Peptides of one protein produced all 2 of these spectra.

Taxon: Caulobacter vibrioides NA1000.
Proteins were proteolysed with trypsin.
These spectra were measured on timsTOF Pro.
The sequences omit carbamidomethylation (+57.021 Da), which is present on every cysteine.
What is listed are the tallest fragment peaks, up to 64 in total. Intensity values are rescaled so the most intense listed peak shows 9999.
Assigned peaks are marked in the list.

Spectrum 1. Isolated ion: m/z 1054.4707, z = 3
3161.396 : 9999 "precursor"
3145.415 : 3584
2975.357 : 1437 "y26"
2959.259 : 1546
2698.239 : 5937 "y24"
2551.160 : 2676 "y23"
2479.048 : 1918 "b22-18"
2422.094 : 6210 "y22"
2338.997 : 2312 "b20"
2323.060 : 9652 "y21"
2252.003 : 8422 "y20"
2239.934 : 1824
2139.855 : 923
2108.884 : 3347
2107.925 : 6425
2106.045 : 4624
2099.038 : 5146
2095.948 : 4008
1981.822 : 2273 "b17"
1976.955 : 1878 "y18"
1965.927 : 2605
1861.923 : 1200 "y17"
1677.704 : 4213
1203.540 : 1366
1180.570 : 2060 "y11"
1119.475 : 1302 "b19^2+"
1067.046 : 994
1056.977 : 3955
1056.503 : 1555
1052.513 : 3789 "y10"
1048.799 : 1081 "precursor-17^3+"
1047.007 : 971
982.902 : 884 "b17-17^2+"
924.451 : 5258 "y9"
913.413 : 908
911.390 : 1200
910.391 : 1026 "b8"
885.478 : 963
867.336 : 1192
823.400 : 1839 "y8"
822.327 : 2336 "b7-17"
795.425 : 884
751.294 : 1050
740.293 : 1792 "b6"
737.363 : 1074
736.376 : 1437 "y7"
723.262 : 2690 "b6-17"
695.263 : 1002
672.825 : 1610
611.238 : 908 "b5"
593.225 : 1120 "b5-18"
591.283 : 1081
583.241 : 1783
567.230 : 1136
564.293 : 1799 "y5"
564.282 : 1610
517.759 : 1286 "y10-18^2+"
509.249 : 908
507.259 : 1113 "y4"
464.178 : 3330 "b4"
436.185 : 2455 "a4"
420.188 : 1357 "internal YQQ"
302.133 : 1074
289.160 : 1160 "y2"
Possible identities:
#1 ADNYFEVACDDGKGYIYQQTSATGAFNR (99%)

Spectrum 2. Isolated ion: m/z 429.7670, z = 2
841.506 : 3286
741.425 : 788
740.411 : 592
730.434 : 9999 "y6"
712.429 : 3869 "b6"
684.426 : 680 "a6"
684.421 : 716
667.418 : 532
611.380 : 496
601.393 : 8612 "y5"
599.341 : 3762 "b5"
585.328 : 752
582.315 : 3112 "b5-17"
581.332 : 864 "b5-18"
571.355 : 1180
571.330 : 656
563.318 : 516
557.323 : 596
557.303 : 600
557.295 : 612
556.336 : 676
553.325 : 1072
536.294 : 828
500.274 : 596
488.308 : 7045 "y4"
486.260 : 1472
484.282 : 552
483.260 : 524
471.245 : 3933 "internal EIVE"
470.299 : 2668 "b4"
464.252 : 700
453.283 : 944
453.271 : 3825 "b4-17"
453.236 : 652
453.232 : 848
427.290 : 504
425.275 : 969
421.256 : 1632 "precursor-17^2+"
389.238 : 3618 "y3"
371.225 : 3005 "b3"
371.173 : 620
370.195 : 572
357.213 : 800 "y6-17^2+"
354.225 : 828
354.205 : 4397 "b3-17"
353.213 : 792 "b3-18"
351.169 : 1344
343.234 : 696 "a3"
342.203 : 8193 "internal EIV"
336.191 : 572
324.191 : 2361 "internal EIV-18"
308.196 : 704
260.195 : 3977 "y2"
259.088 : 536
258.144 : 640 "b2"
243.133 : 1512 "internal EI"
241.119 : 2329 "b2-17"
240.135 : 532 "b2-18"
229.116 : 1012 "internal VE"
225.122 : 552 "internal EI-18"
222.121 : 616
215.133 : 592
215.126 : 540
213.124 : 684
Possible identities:
#1 KEIVELK (99%)

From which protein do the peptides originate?
Uncharacterized protein (CCNA_00398, A0A0H3C6R0).

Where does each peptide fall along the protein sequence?
ADNYFEVACDDGKGYIYQQTSATGAFNR (241-268), KEIVELK (324-330).

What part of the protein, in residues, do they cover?
Coverage 8% (35/452 residues).